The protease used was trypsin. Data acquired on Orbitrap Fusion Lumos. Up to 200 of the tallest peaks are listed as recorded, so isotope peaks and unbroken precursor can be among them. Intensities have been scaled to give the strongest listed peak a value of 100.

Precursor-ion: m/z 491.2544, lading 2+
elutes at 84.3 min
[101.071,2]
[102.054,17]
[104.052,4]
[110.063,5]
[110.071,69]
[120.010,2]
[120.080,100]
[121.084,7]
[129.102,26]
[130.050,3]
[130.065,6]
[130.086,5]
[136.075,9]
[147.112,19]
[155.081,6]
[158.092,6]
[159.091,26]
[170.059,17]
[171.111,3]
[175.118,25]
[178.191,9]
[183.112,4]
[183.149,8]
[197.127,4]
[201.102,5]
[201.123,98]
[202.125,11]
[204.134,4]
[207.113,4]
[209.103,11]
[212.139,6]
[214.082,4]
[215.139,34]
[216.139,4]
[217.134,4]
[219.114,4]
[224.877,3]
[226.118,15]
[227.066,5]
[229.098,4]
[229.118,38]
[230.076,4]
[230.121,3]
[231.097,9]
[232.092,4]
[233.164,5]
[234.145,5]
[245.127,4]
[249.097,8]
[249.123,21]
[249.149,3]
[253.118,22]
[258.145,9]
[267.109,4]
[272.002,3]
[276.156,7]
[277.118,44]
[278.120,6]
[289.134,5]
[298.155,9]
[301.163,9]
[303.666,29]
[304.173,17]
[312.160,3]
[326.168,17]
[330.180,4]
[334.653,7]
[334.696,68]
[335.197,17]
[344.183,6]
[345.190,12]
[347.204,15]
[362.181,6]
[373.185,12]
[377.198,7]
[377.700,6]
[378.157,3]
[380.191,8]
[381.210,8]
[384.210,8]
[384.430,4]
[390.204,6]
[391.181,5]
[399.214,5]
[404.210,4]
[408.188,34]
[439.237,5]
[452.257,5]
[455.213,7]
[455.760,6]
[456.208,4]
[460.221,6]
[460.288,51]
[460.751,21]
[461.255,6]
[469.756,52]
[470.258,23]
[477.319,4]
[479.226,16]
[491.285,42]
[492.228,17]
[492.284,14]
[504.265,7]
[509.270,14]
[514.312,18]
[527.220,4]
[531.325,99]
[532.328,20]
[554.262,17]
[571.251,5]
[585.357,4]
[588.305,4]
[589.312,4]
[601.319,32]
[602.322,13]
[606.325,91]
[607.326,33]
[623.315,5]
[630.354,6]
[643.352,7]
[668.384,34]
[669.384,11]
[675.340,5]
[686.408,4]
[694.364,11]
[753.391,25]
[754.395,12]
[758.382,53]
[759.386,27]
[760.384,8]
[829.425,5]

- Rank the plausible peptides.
  DLFPGAFSK, high

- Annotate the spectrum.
  147.112: y1 | 234.145: y2 | 381.210: y3 | 509.270: y5 | 606.325: y6 | 303.666: y6++ | 753.391: y7 | 377.198: y7++ | 229.118: b2 | 129.102: y1-H2O | 130.086: y1-NH3 | 588.305: y6-H2O | 201.123: a2 | 226.118: int(PGA) | 373.185: int(FPGA) | 460.221: int(PGAFS) | 120.080: imm(F) | 121.084: imm(F) isotope | 202.125: a2 isotope | 230.121: b2 isotope | 377.700: y7++ isotope | 607.326: y6 isotope | 754.395: y7 isotope
Likely interfering peptide: RFPLEDIPLDEK/3 at m/z 491.26, with 276.156: y2 | 391.181: y3 | 504.265: y4 | 514.312: b4 | 601.319: y5 | 643.352: b5 | 758.382: b6 | 829.425: y7